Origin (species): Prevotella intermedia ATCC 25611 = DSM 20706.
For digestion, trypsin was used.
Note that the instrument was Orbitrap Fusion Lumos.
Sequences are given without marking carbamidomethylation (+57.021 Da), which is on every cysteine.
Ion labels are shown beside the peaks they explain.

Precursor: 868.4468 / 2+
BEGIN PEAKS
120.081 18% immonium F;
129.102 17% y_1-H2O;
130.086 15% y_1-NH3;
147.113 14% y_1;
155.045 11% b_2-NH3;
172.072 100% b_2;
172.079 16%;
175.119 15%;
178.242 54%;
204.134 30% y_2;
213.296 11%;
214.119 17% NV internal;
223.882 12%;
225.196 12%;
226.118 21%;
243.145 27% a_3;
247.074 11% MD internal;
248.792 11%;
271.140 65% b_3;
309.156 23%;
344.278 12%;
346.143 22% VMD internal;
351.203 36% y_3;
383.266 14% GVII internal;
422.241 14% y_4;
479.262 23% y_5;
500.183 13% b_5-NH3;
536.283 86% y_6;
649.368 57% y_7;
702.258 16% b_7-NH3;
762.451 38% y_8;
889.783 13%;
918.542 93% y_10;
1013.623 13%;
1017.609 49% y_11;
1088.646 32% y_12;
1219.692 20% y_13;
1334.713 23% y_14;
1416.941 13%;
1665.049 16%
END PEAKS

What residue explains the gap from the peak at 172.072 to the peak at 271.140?
That is a gap of 99.068, so it matches valine (V) (residue mass 99.068).

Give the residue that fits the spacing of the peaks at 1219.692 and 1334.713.
The spacing of 115.021 matches aspartate (D), whose residue mass is 115.027.

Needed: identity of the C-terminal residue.
Lysine, symbol K.

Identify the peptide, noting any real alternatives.
GNVMDMAVGVIIGGAFGK (confidence 0.99)

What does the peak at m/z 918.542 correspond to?
At m/z 918.542: y_10, corresponding to the last 10 residues (GVIIGGAFGK), charge 1+.

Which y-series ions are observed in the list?
y1, y2, y3, y4, y5, y6, y7, y8, y10, y11, y12, y13 and y14.

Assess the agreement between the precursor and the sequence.
The m/z calculates to 868.4471, so the error is -0.4 ppm.